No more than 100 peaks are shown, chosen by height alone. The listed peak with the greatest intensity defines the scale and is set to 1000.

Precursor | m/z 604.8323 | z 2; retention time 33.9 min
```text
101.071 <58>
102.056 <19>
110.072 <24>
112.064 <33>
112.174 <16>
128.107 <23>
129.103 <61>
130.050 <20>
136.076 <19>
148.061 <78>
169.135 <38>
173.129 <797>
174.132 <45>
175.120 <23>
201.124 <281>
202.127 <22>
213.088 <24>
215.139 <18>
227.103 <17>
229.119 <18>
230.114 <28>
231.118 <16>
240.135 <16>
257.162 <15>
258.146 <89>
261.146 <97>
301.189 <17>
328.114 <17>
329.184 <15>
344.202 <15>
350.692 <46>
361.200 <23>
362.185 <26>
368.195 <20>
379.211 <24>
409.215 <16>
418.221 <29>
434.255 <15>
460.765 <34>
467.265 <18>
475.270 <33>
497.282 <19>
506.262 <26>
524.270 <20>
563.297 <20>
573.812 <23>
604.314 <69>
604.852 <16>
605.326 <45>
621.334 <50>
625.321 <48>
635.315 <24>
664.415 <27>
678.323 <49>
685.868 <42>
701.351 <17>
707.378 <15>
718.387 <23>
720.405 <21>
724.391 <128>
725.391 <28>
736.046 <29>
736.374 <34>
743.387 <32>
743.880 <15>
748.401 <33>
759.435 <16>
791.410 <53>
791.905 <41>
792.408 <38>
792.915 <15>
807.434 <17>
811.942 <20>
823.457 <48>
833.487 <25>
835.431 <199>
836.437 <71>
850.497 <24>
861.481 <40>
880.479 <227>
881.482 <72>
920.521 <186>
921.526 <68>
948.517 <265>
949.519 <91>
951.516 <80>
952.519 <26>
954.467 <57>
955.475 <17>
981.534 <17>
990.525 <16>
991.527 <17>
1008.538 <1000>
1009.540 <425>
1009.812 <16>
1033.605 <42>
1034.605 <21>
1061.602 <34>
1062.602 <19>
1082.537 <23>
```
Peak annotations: no assignments
Suggested sequence: not identified
Neutral mass: 1207.650 Da

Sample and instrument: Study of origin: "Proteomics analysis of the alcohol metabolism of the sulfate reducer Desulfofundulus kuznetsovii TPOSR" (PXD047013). Sample: Desulfofundulus sp. TPOSR. Digestion was done with trypsin. MS2 spectra: HCD, acquired on Orbitrap Exploris 480.